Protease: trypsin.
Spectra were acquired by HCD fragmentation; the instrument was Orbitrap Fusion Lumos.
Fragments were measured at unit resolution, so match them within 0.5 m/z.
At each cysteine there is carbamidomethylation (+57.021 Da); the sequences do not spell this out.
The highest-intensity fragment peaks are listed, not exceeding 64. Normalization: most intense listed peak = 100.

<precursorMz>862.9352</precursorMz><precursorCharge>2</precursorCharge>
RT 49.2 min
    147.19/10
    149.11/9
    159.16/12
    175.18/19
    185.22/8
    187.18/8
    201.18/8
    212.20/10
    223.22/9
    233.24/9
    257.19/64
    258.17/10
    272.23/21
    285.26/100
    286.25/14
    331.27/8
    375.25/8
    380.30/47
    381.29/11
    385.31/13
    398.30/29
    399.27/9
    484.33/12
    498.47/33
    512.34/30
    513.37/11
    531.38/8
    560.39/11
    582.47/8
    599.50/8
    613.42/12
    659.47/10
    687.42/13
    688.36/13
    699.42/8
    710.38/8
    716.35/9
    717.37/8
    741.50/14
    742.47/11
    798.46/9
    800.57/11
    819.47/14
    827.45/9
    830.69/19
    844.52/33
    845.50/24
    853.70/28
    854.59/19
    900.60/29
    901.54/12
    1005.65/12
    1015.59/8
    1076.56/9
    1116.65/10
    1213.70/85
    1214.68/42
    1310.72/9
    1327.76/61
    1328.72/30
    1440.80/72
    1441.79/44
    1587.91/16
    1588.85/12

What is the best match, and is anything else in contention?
{"HFINPTDSAEDIIPR": "confident"}

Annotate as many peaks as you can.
[(175.18, "y1+"), (272.23, "y2+"), (385.31, "y3+"), (498.47, "y4+"), (613.42, "y5+"), (742.47, "y6+"), (900.60, "y8+"), (1015.59, "y9+"), (1116.65, "y10+"), (1213.70, "y11+"), (1327.76, "y12+"), (1440.80, "y13+"), (1587.91, "y14+"), (285.26, "b2+"), (398.30, "b3+"), (512.34, "b4+"), (710.38, "b6+"), (1310.72, "y12-NH3+"), (380.30, "b3-H2O+"), (257.19, "a2+"), (484.33, "a4+"), (381.29, "b3-H2O+ iso1"), (399.27, "b3+ iso1"), (513.37, "b4+ iso1"), (901.54, "y8+ iso1"), (1214.68, "y11+ iso1"), (1328.72, "y12+ iso1"), (1441.79, "y13+ iso1"), (1588.85, "y14+ iso1")]

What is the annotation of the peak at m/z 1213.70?
m/z: 1213.70 | Ion: y11+ | Description: the last 11 residues (PTDSAEDIIPR), charge 1+